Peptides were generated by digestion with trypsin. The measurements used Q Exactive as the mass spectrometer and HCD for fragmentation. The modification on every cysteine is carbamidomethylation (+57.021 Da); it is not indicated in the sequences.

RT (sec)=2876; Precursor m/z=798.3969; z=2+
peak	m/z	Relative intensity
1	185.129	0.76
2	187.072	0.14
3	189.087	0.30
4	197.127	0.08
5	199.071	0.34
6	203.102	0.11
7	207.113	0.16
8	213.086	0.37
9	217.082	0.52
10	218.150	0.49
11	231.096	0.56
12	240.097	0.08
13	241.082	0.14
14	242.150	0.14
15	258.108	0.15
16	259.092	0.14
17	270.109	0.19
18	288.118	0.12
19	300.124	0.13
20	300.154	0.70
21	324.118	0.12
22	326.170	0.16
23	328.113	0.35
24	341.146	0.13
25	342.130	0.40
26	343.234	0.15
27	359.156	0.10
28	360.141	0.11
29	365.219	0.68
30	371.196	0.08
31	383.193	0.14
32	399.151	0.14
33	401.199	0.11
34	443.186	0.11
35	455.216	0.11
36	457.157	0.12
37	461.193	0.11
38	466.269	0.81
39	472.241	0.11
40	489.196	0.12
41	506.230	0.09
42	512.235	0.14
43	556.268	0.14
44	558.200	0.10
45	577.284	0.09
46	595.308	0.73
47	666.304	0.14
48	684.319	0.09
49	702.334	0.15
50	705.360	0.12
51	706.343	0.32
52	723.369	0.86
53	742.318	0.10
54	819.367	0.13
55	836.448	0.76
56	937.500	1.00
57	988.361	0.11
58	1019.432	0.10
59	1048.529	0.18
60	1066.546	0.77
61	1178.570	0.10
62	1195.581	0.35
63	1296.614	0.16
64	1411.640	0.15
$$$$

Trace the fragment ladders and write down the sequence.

The neutral mass of the precursor (m/z 798.3969, 2+) is 1594.779 Da.

y series, read from the C-terminus, starting from water plus a proton (19.018):
y2 218.150: +199.132 = possibly A + K (order not shown)
y3 365.219: +147.069 = F
y4 466.269: +101.050 = T
y5 595.308: +129.039 = E
y6 723.369: +128.061 = Q
y7 836.448: +113.079 = L/I
y8 937.500: +101.052 = T
y9 1066.546: +129.046 = E
y10 1195.581: +129.035 = E
y11 1296.614: +101.033 = T
y12 1411.640: +115.026 = D
Last y ion to MH+: 184.15 = unidentified residues

The b ladder begins at 1.007 (a proton) and is read from the N-terminus:
b2 185.129: +184.122 = possibly A + L/I (order not shown)
b3 300.154: +115.025 = D
b4 401.199: +101.045 = T

The steps fix (184.122 Da)DTEETLQETF(199.132 Da), where a mass stands for residues that they leave open. Read L as L or I.

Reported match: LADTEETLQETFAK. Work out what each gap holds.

184.122 Da is LA, whose residues add up to 184.121.
199.132 Da is AK, whose residues add up to 199.132.
Peptide mass: 1594.773 Da (calculated).

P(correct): 99%
Assignments: 185.129 is b2 | 187.072 is AD internal | 189.087 is DT-CO internal | 199.071 is DT-H2O internal | 203.102 is TE-CO internal | 213.086 is TE-H2O internal | 217.082 is DT internal | 218.150 is y2 | 231.096 is TE internal | 240.097 is QE-H2O internal | 241.082 is EE-H2O internal | 242.150 is LQ internal | 258.108 is QE internal | 259.092 is EE internal | 270.109 is ADT-H2O internal | 288.118 is ADT internal | 300.154 is b3 | 341.146 is QET-H2O internal | 342.130 is TEE-H2O internal | 359.156 is QET internal | 360.141 is TEE internal | 365.219 is y3 | 383.193 is b4-H2O | 401.199 is b4 | 466.269 is y4 | 472.241 is ETLQ internal | 512.235 is b5-H2O | 595.308 is y5 | 705.360 is y6-H2O | 706.343 is y12++ | 723.369 is y6 | 742.318 is b7-H2O | 836.448 is y7 | 937.500 is y8 | 1048.529 is y9-H2O | 1066.546 is y9 | 1178.570 is y10-NH3 | 1195.581 is y10 | 1296.614 is y11 | 1411.640 is y12